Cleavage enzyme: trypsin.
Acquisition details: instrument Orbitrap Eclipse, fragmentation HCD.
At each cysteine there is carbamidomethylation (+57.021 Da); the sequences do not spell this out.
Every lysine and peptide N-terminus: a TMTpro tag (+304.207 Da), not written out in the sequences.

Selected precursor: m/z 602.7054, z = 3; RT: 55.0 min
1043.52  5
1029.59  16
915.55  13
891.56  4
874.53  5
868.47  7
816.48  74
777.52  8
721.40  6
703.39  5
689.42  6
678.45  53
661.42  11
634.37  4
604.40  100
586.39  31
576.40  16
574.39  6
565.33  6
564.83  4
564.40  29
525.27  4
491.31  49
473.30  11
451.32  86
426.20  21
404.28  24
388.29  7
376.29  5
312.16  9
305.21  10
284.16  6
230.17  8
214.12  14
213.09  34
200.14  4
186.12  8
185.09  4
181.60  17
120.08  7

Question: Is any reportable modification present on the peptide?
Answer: No.

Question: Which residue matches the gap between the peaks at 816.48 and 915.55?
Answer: A gap of 99.07 fits valine (V), residue mass 99.07.

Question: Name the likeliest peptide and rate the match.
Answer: VSIPDVNVNLK
Confidence: firm

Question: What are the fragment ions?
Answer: internal PD-CO (185.09), internal VN-CO (186.12), internal PD (213.09), internal VN (214.12), cleaved tag (305.21), internal PDV (312.16), a1 (376.29), b1 (404.28), internal PDVN (426.20), y1 (451.32), b2-H2O (473.30), b2 (491.31), internal PDVNV (525.27), y2 (564.40), a3 (576.40), b3-H2O (586.39), b3 (604.40), y3-NH3 (661.42), y3 (678.45), y4 (777.52), b5 (816.48), y5-NH3 (874.53), y5 (891.56), b6 (915.55), b7 (1029.59)

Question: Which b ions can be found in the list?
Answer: b1, b2, b3, b5, b6 and b7.